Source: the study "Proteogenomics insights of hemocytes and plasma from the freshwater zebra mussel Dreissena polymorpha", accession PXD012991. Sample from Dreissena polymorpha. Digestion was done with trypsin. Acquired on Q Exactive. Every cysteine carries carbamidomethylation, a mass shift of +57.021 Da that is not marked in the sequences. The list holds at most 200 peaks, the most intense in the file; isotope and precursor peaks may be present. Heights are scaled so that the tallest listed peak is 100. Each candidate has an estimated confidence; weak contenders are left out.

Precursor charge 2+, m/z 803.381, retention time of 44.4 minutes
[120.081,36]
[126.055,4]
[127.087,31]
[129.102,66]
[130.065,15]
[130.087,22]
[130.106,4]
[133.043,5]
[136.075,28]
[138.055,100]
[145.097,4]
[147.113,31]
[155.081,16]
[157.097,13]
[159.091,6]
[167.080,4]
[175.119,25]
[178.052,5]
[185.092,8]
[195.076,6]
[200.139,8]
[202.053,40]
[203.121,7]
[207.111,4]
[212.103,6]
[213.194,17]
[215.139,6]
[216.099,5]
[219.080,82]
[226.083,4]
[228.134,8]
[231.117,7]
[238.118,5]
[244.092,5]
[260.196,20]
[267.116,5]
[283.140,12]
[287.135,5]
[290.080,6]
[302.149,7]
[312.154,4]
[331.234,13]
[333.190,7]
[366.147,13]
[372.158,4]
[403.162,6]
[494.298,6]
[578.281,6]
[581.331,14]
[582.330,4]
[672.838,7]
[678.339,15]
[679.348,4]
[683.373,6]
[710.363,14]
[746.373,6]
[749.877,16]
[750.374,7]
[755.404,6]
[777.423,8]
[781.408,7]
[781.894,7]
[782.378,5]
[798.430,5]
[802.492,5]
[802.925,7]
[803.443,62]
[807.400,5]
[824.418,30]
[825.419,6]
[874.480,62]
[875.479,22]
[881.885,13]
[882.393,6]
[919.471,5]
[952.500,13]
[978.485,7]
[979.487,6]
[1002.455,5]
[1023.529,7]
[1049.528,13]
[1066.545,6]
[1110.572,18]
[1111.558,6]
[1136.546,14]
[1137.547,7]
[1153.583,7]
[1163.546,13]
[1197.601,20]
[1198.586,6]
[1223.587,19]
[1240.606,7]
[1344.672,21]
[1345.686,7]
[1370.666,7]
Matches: none found